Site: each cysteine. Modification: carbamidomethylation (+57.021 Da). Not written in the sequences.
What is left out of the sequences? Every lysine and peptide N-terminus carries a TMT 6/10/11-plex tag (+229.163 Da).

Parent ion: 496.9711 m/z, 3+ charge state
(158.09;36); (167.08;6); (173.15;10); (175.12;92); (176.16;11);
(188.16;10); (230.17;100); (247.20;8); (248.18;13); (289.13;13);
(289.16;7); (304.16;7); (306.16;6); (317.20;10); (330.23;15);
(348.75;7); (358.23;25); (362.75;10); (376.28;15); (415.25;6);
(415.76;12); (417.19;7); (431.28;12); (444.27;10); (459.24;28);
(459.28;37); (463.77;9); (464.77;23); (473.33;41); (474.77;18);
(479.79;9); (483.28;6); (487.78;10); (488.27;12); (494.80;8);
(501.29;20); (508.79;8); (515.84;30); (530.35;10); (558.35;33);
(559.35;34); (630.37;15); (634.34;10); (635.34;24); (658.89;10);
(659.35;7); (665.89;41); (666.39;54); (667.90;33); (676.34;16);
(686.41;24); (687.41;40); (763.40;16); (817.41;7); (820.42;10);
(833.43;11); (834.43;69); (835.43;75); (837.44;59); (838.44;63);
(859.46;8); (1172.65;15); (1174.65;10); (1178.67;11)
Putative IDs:
1. NDAKEPK	90%
PTMs: only the fixed ones
Chemical formula: C57[13C]12H116N13[15N]3O19
Theoretical neutral mass: 1487.8916 Da
Precursor error: -0.1 ppm
Cleavages seen: 4 of 6
Precursor neutral mass: 1487.891 Da
Fragment assignments: [(230.17, "cleaved tag"), (376.28, "y1"), (444.27, "b4²⁺"), (459.24, "b2"), (473.33, "y2"), (508.79, "b5²⁺"), (515.84, "y5²⁺")]

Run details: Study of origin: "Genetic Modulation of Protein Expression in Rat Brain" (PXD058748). Source organism: Rattus norvegicus. Recorded for this sample: material: whole brain. Digestion enzyme: trypsin. Note that the data were acquired on Orbitrap Fusion with HCD fragmentation.